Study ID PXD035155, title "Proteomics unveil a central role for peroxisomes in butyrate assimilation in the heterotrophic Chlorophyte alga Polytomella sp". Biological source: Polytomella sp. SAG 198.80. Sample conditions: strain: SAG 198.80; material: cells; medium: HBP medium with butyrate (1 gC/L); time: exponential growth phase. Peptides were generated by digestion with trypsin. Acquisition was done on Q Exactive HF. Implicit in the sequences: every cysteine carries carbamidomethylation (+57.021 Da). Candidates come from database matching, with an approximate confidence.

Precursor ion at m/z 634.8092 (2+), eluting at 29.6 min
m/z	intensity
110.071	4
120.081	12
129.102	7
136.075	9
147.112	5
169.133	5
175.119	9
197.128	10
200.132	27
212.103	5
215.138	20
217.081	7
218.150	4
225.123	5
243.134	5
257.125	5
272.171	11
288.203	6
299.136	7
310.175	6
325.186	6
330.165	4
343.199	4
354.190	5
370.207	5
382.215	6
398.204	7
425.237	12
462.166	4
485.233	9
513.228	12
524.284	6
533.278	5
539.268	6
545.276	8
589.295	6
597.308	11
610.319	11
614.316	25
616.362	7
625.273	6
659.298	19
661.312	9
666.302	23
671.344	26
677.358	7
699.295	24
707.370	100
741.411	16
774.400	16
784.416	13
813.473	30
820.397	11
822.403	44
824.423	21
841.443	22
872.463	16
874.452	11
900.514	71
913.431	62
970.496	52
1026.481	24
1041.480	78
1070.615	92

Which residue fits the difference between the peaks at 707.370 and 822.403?
A difference of 115.033 is observed; it matches aspartate (D), residue mass 115.027.

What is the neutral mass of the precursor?
Neutral mass: 1267.604 Da; formula: (m/z − 1.00728) × 2.

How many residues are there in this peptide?
A total of 11 residues.

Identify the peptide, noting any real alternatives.
ELGFDPSNVYK
Certainty: 99%

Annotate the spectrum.
  120.08 imm(F)
  129.10 y(1)-18
  136.08 imm(Y)
  147.11 y(1)
  215.14 a(2)
  225.12 b(2)-18
  243.13 b(2)
  299.14 int. PSN
  310.18 y(2)
  354.19 y(6)^2+
  398.20 int. PSNV
  485.23 y(8)^2+
  610.32 y(5)
  659.30 b(6)
  707.37 y(6)
  822.40 y(7)
  1026.48 y(9)

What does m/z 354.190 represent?
m/z 354.190 corresponds to y(6)^2+, i.e. the last 6 residues (PSNVYK), charge 2+.